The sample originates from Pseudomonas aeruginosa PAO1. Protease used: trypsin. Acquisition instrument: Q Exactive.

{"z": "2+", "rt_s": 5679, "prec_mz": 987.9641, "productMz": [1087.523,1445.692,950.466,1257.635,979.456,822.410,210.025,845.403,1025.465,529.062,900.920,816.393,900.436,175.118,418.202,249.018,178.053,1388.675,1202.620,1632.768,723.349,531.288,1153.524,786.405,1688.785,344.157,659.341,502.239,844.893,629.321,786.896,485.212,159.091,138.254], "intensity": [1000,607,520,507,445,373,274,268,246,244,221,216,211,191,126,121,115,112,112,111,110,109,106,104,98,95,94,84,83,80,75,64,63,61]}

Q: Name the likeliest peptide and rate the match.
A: ASQGWGMGIHQYQLNER, secure

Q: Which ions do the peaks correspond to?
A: {"159.09": "imm(W)", "175.12": "y1", "344.16": "b4", "418.20": "y3", "531.29": "y4", "629.32": "y10 2+", "659.34": "y5", "723.35": "y12 2+", "816.39": "y13 2+", "822.41": "y6", "844.89": "y14 2+", "900.92": "b16 2+", "950.47": "y7", "979.46": "p-NH3 2+", "1025.47": "b10", "1087.52": "y8", "1153.52": "b11", "1257.64": "y10", "1388.68": "y11", "1445.69": "y12", "1688.79": "y14"}

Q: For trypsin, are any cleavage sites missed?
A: There are none.